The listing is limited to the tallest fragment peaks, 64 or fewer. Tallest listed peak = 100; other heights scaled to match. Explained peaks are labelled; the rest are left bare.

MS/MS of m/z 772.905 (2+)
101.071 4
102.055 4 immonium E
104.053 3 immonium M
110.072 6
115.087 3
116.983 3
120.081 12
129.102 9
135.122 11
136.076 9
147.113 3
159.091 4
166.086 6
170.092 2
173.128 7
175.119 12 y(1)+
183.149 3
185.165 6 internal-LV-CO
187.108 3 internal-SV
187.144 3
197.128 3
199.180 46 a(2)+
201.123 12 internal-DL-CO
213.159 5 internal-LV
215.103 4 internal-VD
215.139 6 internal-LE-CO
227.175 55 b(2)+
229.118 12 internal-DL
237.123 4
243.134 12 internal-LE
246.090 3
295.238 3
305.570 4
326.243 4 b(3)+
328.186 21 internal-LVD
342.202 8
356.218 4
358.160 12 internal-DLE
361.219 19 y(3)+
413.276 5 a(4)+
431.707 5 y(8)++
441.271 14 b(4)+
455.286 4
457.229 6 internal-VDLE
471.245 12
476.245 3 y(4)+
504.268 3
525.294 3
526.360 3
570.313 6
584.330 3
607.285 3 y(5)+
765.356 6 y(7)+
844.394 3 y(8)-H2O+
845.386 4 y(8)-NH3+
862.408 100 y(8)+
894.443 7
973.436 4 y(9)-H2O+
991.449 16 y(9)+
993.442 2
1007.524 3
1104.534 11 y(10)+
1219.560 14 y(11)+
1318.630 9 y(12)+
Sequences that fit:
1) ILVDLEPGTMDSVR (99%)
Elemental formula: C66H113N17O23S | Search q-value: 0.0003 | Observed mass: 1543.795 Da

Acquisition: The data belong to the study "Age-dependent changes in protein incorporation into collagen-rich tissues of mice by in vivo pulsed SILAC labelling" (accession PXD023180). This one is from Mus musculus. Proteolysis: trypsin. MS2 fragmentation method: HCD.